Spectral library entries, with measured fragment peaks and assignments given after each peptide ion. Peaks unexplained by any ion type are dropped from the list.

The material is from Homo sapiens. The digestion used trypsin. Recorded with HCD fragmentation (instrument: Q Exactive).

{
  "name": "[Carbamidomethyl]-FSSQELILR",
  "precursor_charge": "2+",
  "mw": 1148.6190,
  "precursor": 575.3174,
  "ms2": [[101.071, 2, "immonium Q"], [102.055, 1, "immonium E"], [120.081, 12, "immonium F"], [158.093, 1, "y1-NH3"], [175.119, 12, "y1"], [177.102, 100, "a1"], [216.097, 3, "internal-SQ"], [243.135, 1, "internal-EL"], [258.108, 1, "internal-QE"], [264.134, 8, "a2"], [271.176, 2, "y2-NH3"], [274.119, 5, "b2-H2O"], [288.203, 6, "y2"], [292.129, 7, "b2"], [345.141, 2, "internal-SQE"], [401.287, 5, "y3"], [432.171, 1, "internal-SSQE"], [458.224, 2, "internal-SQEL"], [514.372, 7, "y4"], [636.261, 1, "b5"], [643.415, 9, "y5"], [754.448, 3, "y6-NH3"], [771.474, 8, "y6"], [840.488, 1, "y7-H2O"], [841.475, 2, "y7-NH3"], [858.505, 34, "y7"], [927.523, 3, "y8-H2O"], [945.536, 28, "y8"]]
}
P(correct): 85%

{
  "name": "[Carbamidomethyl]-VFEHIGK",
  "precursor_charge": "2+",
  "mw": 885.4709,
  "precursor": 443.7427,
  "ms2": [[102.055, 1, "immonium E"], [110.071, 11, "immonium H"], [120.081, 8, "immonium F"], [129.102, 100, "a1"], [130.086, 3, "y1-NH3"], [147.113, 4, "y1"], [186.124, 2, "y2-H2O"], [204.134, 10, "y2"], [223.155, 4, "internal-HI-CO"], [249.098, 3, "internal-EH-H2O"], [251.150, 5, "internal-HI"], [267.109, 7, "internal-EH"], [276.171, 12, "a2"], [304.165, 2, "b2"], [317.218, 8, "y3"], [380.192, 6, "internal-EHI"], [414.177, 16, "internal-FEH"], [433.209, 2, "b3"], [437.214, 1, "internal-EHIG"], [454.278, 8, "y4"], [527.261, 6, "internal-FEHI"], [542.273, 1, "a4"], [565.309, 4, "y5-H2O"], [570.266, 3, "b4"], [583.320, 10, "y5"], [712.381, 2, "y6-H2O"], [730.388, 19, "y6"]]
}
P(correct): 85%